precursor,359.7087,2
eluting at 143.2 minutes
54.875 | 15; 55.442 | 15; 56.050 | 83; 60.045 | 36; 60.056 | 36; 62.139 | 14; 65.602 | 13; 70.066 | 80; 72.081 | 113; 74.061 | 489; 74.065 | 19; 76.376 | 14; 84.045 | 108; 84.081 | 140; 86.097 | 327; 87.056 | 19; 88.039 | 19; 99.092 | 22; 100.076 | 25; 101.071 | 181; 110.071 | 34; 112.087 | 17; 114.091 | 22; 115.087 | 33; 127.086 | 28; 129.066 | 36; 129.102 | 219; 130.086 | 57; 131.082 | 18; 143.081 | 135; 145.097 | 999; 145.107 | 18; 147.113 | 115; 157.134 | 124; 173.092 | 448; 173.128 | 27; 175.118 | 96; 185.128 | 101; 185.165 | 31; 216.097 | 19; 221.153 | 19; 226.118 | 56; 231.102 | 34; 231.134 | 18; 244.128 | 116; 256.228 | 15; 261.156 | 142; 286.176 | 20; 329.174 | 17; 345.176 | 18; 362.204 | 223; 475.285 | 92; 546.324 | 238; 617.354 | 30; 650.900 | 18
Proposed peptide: TAAITNK
Reliability: very high, 99%
Mods: none; Calculated monoisotopic mass: 717.4021 Da; Precursor mass error: +1.0 ppm; Matched intensity: 77%; Cleavages seen: 6 of 6; Organism: Taeniopygia guttata; Neutral mass: 717.403 Da; Order not fixed by the main ion series: none
Ions assigned: a_1 74.06, K-NH3 immonium 84.08, L/I immonium 86.10, N immonium 87.06, int. AA-CO 115.09, y_1-H2O 129.10, y_1-NH3 130.09, int. AA 143.08, a_2 145.10, y_1 147.11, int. AI-CO 157.13, b_2 173.09, int. AI 185.13, int. TN 216.10, b_3-H2O 226.12, b_3 244.13, y_2 261.16, int. AIT 286.18, y_3-NH3 345.18, y_3 362.20, y_4 475.29, y_5 546.32, y_6 617.35

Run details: The sample comes from Taeniopygia guttata. Sample details: run type: fraction series; extract: RIPA buffer protein extract, SDS-PAGE in-gel tryptic digest. Enzymatic digestion was performed using trypsin. Instrument: Q Exactive; fragmentation: HCD.